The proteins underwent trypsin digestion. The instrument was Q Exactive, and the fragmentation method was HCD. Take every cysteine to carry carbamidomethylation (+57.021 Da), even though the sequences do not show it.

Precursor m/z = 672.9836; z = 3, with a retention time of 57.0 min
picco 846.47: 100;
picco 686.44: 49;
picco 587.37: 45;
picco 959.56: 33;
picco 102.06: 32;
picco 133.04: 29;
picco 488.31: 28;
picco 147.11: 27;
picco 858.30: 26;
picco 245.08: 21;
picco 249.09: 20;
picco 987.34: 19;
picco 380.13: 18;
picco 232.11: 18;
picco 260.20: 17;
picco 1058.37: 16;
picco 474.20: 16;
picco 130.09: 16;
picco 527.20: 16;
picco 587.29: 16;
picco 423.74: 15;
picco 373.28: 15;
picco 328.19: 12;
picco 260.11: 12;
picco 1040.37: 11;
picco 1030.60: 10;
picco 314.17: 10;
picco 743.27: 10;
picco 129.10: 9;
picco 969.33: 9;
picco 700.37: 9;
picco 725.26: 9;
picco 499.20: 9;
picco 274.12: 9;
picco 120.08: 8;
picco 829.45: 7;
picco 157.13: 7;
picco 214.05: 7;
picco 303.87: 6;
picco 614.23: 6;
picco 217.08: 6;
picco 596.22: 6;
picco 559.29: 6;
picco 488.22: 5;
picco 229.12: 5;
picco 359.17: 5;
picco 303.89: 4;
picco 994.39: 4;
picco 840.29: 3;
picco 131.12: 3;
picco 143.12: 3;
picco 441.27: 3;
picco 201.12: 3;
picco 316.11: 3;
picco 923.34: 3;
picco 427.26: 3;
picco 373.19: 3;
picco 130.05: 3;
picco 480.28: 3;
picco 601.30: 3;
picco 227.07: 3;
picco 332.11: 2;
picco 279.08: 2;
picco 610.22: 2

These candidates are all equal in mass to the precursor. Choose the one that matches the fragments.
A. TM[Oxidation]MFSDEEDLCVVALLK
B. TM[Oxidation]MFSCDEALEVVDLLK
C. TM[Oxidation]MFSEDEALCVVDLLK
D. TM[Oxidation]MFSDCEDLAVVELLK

Answer: C (TM[Oxidation]MFSEDEALCVVDLLK). Matched fragment ions of the b and y series: 10 for A, 10 for B, 19 for C and 7 for D.

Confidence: 95%
Annotated peaks:
102.06 immonium E
120.08 immonium F
129.10 y1-H2O
130.09 y1-NH3
133.04 immonium C(cam)
147.11 y1
201.12 DL-CO internal
217.08 SE internal
227.07 ED-H2O internal
229.12 DL internal
232.11 CV-CO internal
245.08 ED internal
249.09 b2
260.11 CV internal
260.20 y2
274.12 LC internal
279.08 M[Oxidation]M internal
314.17 EAL internal
316.11 DEA internal
328.19 VDL internal
332.11 SED internal
359.17 CVV internal
373.19 LCV internal
373.28 y3
380.13 b3
423.74 y7++
427.26 VVDL internal
441.27 VDLL internal
474.20 EALC internal
480.28 y8++
488.31 y4
499.20 a4
527.20 b4
587.37 y5
596.22 b5-H2O
614.23 b5
686.44 y6
725.26 b6-H2O
743.27 b6
829.45 y7-NH3
840.29 b7-H2O
846.47 y7
858.30 b7
923.34 b8-CH4SO
959.56 y8
969.33 b8-H2O
987.34 b8
1030.60 y9
1040.37 b9-H2O
1058.37 b9